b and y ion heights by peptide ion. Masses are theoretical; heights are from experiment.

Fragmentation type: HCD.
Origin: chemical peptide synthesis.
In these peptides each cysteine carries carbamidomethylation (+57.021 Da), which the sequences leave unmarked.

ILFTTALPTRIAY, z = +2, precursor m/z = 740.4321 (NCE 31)
  720.4039: 100 y6
  227.1754: 48 b2
  833.4880: 33 y7
  904.5251: 31 y8
  1005.5728: 24 y9
  1106.6205: 24 y10
  1253.6888: 23 y11
  182.0812: 8 y1
  374.2438: 8 b3
  647.3763: 8 b6
  475.2915: 4 b4
  253.1183: 3 y2
  522.3035: 3 y4
  557.8346: 2 b10++
  623.3511: 2 y5
  760.4603: 2 b7
  1227.7460: 2 b11
  1366.7729: 2 y12
  360.7056: 1 y6++
  1114.6619: 1 b10
  1298.7831: 1 b12

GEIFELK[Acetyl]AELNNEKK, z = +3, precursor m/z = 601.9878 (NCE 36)
  945.5000: 100 y8
  187.0713: 54 b2
  874.4629: 40 y7
  1115.6055: 38 y9
  745.4203: 31 y6
  558.3064: 25 y9++
  614.8484: 24 y10++
  632.3362: 24 y5
  1228.6896: 22 y10
  275.2078: 17 y2
  752.9039: 15 y12++
  300.1554: 12 b3
  518.2933: 11 y4
  147.1128: 9 y1
  679.3698: 8 y11++
  1357.7322: 7 y11
  404.2504: 6 y3
  473.2536: 2 y8++
  373.2138: 1 y6++
  437.7351: 1 y7++
  447.2238: 1 b4

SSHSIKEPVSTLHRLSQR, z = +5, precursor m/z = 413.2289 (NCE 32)
  549.3123: 100 y9++
  398.7305: 62 y6++
  455.2725: 34 y7++
  598.8466: 34 y10++
  505.7963: 29 y8++
  390.2096: 18 y3
  433.7220: 17 b8++
  647.3729: 16 y11++
  175.1190: 14 y1
  399.1623: 13 b4
  312.1302: 10 b3
  431.9177: 10 y11+++
  266.1561: 9 y6+++
  385.1956: 9 b7++
  503.2936: 8 y4
  330.2010: 7 y5++
  512.2463: 6 b5
  175.0713: 3 b2
  303.8508: 3 y7+++
  366.5440: 3 y9+++
  640.3413: 3 b6
  769.3839: 3 b7
  320.6743: 2 b6++
  526.7722: 2 b10++
  780.4181: 2 b14++
  303.1775: 1 y2
  711.8942: 1 y12++

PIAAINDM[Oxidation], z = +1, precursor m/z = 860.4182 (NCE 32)
  353.2183: 100 b4
  282.1812: 28 b3
  395.1231: 25 y3
  466.3024: 24 b5
  281.0802: 19 y2
  166.0532: 14 y1
  211.1441: 14 b2
  695.3723: 14 b7
  580.3453: 8 b6
  508.2072: 7 y4
  579.2443: 7 y5

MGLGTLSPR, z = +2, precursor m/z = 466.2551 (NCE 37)
  630.3569: 100 y6
  800.4625: 69 y8
  189.0692: 39 b2
  359.2037: 26 y3
  472.2878: 24 y4
  573.3355: 23 y5
  175.1190: 20 y1
  743.4410: 18 y7
  272.1717: 17 y2
  302.1533: 6 b3

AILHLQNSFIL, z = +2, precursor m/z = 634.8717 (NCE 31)
  1024.5575: 100 b9
  877.4890: 90 b8
  245.1860: 61 y2
  439.2481: 41 b8++
  676.4141: 34 b6
  548.3555: 32 b5
  790.4570: 32 b7
  132.1019: 23 y1
  435.2714: 22 b4
  1137.6415: 17 b10
  395.7321: 12 b7++
  185.1284: 8 b2

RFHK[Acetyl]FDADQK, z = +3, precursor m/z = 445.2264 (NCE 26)
  530.2540: 100 b8++
  437.2219: 50 b6++
  306.1743: 35 b4++
  441.2357: 32 b3
  275.1714: 22 y2
  723.3308: 21 y6
  576.2624: 20 y5
  611.3412: 19 b4
  472.7405: 17 b7++
  379.7085: 11 b5++
  461.2354: 9 y4
  147.1128: 8 y1
  447.2218: 8 y7++
  221.1215: 7 b3++
  304.1768: 7 b2
  893.4363: 6 y7
  1059.5006: 5 b8
  390.1983: 4 y3
  594.2833: 4 b9++
  873.4366: 3 b6
  758.4097: 2 b5
  944.4737: 2 b7
  362.1690: 1 y6++
  515.7513: 1 y8++

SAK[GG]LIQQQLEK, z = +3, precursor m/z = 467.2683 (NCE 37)
  514.2984: 100 b4
  401.2143: 98 b3
  147.1128: 57 y1
  389.2395: 55 y3
  159.0764: 38 b2
  276.1554: 38 y2
  645.3566: 38 y5
  773.4152: 33 y6
  517.2980: 28 y4
  886.4993: 27 y7
  999.5833: 12 y8

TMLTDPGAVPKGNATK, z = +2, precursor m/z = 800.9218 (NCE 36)
  715.4097: 100 y7
  1039.5895: 60 y11
  233.0954: 59 b2
  520.2984: 22 y11++
  346.1795: 13 b3
  490.2620: 13 y5
  814.4781: 11 y8
  942.5367: 10 y10
  147.1128: 5 y1
  248.1605: 4 y2
  447.2272: 4 b4
  618.3569: 4 y6
  885.5153: 4 y9
  1154.6165: 4 y12
  319.1976: 2 y3
  433.2405: 2 y4
  562.2542: 2 b5
  1255.6641: 2 y13
  471.7720: 1 y10++

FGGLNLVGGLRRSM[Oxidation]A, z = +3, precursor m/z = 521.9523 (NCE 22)
  708.8906: 100 y14++
  680.3799: 79 y13++
  595.3271: 66 y11++
  205.0972: 31 b2
  481.7636: 21 y9++
  538.3057: 17 y10++
  262.1186: 14 b3
  651.8692: 14 y12++
  432.2294: 10 y8++
  375.2027: 7 b4